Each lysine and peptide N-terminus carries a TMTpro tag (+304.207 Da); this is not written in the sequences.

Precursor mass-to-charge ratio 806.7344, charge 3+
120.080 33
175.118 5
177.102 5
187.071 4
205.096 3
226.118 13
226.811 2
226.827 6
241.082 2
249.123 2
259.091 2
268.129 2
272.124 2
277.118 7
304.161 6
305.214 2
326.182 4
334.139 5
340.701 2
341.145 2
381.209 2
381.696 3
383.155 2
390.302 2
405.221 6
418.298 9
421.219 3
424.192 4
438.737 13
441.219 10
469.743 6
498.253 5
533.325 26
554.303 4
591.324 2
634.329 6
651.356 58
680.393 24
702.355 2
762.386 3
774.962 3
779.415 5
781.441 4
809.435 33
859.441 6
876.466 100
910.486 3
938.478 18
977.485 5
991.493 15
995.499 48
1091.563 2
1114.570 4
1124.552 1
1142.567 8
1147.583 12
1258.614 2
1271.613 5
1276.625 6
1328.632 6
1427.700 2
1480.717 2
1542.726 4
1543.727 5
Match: LDFEEGFEGVDPQPLHER
Probability correct: 99%
Mods: only the fixed ones | Error: -0.4 ppm | Share of listed intensity explained: 93% | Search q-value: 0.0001
Annotated peaks:
120.080 33 imm. F
175.118 5 y1
177.102 5 internal-GF-CO
187.071 4 internal-EG
205.096 3 internal-GF
226.118 13 internal-PQ
226.811 2 ?
226.827 6 ?
241.082 2 internal-EE-H2O
249.123 2 internal-FE-CO
259.091 2 internal-EE
268.129 2 ?
272.124 2 internal-GVD
277.118 7 internal-FE
304.161 6 y2
305.214 2 tag ion
326.182 4 y5 2+
334.139 5 internal-EGF
340.701 2 ?
341.145 2 internal-DPQ
381.209 2 y6-H2O 2+
381.696 3 y6-NH3 2+
383.155 2 ?
390.302 2 a1
405.221 6 ?
418.298 9 b1
421.219 3 ?
424.192 4 y3-NH3
438.737 13 y7 2+
441.219 10 y3
469.743 6 ?
498.253 5 ?
533.325 26 b2
554.303 4 y4
591.324 2 ?
634.329 6 y5-NH3
651.356 58 y5
680.393 24 b3
702.355 2 internal-PQPLHE
762.386 3 y6-NH3
774.962 3 ?
779.415 5 y6
781.441 4 a4
809.435 33 b4
859.441 6 y7-NH3
876.466 100 y7
910.486 3 a5
938.478 18 b5
977.485 5 b6-H2O
991.493 15 y8
995.499 48 b6
1091.563 2 ?
1114.570 4 a7
1124.552 1 b7-H2O
1142.567 8 b7
1147.583 12 y10
1258.614 2 y11-H2O
1271.613 5 b8
1276.625 6 y11
1328.632 6 b9
1427.700 2 b10
1480.717 2 y13
1542.726 4 b11
1543.727 5 b11 13C

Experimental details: Digestion: trypsin. Measurements were performed with Orbitrap Fusion Lumos as the instrument.